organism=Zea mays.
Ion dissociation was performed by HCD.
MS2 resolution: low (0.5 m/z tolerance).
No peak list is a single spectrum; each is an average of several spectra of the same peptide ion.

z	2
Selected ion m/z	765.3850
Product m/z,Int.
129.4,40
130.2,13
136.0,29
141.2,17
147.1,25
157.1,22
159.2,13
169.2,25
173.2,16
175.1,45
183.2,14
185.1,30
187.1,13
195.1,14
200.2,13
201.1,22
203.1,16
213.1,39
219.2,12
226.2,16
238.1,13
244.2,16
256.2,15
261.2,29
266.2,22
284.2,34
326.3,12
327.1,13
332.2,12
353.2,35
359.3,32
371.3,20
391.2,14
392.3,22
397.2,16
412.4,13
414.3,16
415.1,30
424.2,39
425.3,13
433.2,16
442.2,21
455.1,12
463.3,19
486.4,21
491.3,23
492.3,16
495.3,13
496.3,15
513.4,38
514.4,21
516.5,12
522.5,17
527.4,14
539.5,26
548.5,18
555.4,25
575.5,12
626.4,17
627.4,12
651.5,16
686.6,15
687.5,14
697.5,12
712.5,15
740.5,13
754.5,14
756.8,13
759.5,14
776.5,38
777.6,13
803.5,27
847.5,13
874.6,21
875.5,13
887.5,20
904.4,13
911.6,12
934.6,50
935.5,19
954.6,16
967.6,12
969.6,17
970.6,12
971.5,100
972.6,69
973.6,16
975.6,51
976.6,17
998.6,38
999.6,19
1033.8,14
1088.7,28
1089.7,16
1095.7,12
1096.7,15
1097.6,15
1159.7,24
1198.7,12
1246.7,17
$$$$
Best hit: DPASALAQGLDVMNK
Probability: 99%
Molecular formula: C64H108N18O23S
Cleavages seen: 11 of 14
Stretches of unproven order: D1-P2, G9-D11
What each peak is: y1 147.1 | y2 261.2 | y3 392.3 | y4 491.3 | y7 776.5 | y8 904.4 | y9 975.6 | y10 1088.7 | y11 1159.7 | y12 1246.7 | b2 213.1 | b3 284.2 | b4 371.3 | b5 442.2 | b6 555.4 | b7 626.4 | b8 754.5 | y2-NH3 244.2 | b2-H2O 195.1 | b3-H2O 266.2 | b4-H2O 353.2 | b5-H2O 424.2 | a2 185.1 | a3 256.2 | a5 414.3 | a6 527.4 | b5-H2O+i 425.3 | y7+i 777.6 | y9+i 976.6 | y10+i 1089.7